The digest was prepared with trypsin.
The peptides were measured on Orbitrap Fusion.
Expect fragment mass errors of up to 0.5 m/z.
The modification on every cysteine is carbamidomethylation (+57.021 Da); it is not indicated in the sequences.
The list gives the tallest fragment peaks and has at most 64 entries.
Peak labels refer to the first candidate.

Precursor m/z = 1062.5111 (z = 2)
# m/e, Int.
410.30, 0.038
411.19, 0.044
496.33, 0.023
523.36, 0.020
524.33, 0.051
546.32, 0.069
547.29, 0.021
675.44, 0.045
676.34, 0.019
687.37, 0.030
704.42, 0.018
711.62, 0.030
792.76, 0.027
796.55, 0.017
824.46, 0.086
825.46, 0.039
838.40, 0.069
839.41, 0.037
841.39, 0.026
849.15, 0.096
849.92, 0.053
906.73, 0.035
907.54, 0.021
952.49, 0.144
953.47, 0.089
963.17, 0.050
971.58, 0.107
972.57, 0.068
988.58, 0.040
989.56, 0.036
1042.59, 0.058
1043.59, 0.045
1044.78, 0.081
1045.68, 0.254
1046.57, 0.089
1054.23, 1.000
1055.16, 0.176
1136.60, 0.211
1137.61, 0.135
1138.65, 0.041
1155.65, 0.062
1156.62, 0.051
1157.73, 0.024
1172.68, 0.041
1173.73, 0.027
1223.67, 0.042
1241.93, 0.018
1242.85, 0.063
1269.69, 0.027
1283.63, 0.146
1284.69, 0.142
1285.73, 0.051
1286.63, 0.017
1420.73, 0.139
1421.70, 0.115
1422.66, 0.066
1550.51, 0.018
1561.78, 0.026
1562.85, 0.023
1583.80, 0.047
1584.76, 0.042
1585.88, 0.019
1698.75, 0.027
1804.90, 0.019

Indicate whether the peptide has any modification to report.
The answer is no.

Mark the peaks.
546.32: y5
675.44: y6 +E
838.40: y7 +Y
952.49: y8 +N
1136.60: y10 +AL
1283.63: y11 +F
1420.73: y12 +H
1583.80: y13 +Y
849.15: y14++ +L
906.73: y15++ +D
963.17: y16++ +L
704.42: b6
841.39: b7 +H
988.58: b8 +F
1172.68: b10 +AL
410.30: b4-H2O
411.19: b4-NH3
523.36: b5-H2O
524.33: b5-NH3
687.37: b6-NH3
824.46: b7-NH3
971.58: b8-NH3
1042.59: b9-NH3
1155.65: b10-NH3
1269.69: b11-NH3
1561.78: b13-NH3
1804.90: b15-NH3
547.29: y5 isotope
825.46: b7-NH3 isotope
839.41: y7 isotope
953.47: y8 isotope
972.57: b8-NH3 isotope
1043.59: b9-NH3 isotope
1137.61: y10 isotope
1156.62: b10-NH3 isotope
1173.73: b10 isotope
1284.69: y11 isotope
1421.70: y12 isotope
1562.85: b13-NH3 isotope
1584.76: y13 isotope

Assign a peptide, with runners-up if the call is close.
QALDLYHFALNYENEAGR (prob. 0.99)

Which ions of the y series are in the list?
y5, y6, y7, y8, y10, y11, y12, y13, y14, y15 and y16.